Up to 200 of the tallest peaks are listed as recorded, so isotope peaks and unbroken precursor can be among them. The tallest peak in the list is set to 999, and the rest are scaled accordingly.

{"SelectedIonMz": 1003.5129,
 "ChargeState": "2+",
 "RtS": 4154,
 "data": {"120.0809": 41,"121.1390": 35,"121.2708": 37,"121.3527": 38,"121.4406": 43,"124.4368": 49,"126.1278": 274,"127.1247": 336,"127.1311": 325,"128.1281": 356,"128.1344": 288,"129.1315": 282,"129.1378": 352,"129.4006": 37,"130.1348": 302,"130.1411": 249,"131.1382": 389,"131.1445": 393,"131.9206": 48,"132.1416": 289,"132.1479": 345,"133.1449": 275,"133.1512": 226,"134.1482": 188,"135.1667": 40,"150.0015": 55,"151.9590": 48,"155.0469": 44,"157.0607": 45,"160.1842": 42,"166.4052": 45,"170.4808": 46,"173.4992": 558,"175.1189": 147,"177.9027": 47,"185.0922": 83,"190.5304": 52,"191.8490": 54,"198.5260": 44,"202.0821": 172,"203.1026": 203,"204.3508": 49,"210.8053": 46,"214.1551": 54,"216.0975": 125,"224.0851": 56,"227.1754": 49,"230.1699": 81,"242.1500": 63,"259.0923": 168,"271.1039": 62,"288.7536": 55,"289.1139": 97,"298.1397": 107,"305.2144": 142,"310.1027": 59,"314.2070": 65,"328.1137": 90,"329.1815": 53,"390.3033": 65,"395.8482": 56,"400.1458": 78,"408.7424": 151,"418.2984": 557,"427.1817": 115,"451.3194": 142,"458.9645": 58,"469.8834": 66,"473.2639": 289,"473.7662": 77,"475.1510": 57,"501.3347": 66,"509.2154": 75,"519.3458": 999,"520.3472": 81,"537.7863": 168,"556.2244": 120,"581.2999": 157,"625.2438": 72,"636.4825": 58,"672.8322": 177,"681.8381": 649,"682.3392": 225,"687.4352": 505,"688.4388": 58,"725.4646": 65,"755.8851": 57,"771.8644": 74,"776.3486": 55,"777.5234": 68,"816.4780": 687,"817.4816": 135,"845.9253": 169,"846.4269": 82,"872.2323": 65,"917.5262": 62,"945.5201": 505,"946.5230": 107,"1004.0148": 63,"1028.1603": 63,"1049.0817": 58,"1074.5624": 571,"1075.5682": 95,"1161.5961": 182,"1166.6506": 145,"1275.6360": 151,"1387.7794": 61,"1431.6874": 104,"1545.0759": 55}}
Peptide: [+304.2071]-LTPAEEESNSSQLLSP
Conf.: firm, 99%
Modifications: a TMTpro tag on the N-terminus
Elemental formula: C79[13C]7H141N19[15N]2O33
Theoretical neutral mass: 2005.0176 Da
Mass error: -3.2 ppm
Explained intensity: 67%
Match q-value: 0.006
From protein: Metaxin (Mtx3, A0ABK0LPS2)
Position in protein: 296-311
Peak annotations:
- reporter ion, 126.13
- reporter ion, 127.12
- reporter ion, 127.13
- reporter ion, 128.13
- reporter ion, 128.13
- reporter ion, 129.13
- reporter ion, 129.14
- reporter ion, 130.13
- reporter ion, 130.14
- reporter ion, 131.14
- reporter ion, 131.14
- reporter ion, 132.14
- reporter ion, 132.15
- reporter ion, 133.14
- reporter ion, 133.15
- reporter ion, 134.15
- y2-H2O, 185.09
- int. SN, 202.08
- y2, 203.10
- int. QL-CO, 214.16
- int. SQ, 216.10
- int. LL, 227.18
- int. QL, 242.15
- int. EE, 259.09
- int. SNS-H2O, 271.10
- int. SNS, 289.11
- int. PAE, 298.14
- whole tag, 305.21
- int. LLS, 314.21
- int. SQL, 329.18
- a1, 390.30
- b1, 418.30
- int. PAEE, 427.18
- b2-H2O, 501.33
- b2, 519.35
- b2 M+1, 520.35
- int. PAEEE, 556.22
- b4, 687.44
- b4 M+1, 688.44
- b5, 816.48
- b5 M+1, 817.48
- a6, 917.53
- b6, 945.52
- b6 M+1, 946.52
- b7, 1074.56
- b7 M+1, 1075.57
- b8, 1161.60
- b9, 1275.64
- b11-H2O, 1431.69

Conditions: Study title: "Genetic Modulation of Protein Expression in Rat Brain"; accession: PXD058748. The sample comes from Rattus norvegicus. Conditions of this sample: material: whole brain. The digesting enzyme was trypsin. Acquired on Orbitrap Fusion with HCD.